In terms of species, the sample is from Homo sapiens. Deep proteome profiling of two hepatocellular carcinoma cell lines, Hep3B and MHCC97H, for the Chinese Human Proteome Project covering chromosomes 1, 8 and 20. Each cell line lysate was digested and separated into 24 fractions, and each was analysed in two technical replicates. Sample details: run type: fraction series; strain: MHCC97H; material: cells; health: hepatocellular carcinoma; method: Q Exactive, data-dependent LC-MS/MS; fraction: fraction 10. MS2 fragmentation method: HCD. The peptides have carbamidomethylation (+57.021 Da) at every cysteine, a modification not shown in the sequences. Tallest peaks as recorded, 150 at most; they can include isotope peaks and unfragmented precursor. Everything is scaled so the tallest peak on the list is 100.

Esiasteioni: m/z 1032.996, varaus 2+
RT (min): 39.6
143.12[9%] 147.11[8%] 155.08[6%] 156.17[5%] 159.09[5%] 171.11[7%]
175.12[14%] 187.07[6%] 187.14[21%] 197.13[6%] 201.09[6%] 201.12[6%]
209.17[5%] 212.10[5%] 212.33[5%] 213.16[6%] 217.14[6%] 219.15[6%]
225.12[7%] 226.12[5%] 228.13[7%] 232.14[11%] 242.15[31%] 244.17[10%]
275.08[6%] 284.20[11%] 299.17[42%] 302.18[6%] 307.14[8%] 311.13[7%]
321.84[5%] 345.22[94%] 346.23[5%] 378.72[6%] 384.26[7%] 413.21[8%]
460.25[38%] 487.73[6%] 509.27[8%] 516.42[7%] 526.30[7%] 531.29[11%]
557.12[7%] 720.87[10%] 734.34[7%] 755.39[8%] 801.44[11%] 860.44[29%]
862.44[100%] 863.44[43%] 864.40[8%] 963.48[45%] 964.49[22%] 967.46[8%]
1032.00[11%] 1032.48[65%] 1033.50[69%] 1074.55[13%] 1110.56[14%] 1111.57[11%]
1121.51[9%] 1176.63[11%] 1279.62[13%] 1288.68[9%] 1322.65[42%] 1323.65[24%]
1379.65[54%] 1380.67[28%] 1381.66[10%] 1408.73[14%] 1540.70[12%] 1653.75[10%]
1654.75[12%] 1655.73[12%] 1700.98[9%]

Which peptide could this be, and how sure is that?
#1 LQGINCGPDFTPSFAN(+0.98)LGR - 0.99

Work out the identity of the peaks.
y8	862.44
y3	345.22
y13	1379.65
y9	963.48
y8 iso1	863.44
y12	1322.65
b3	299.17
y4	460.25
b2	242.15
y12 iso1	1323.65
y9 iso1	964.49
y10	1110.56
y1	175.12
y15 iso1	1654.75
y2	232.14
y5	531.29
y15	1653.75
internal-GI-CO	143.12
b5-NH3	509.27
y18-H2O²⁺	967.46
b2-NH3	225.12
internal-IN	228.13
b5	526.30
internal-GI	171.11
internal-NC	275.08
internal-GP	155.08
internal-AN(+0.98)	187.07
y3 iso1	346.23

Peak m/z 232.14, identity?
m/z 232.14: y2, the last 2 residues (GR), charge 1+.

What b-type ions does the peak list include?
b2, b3 and b5.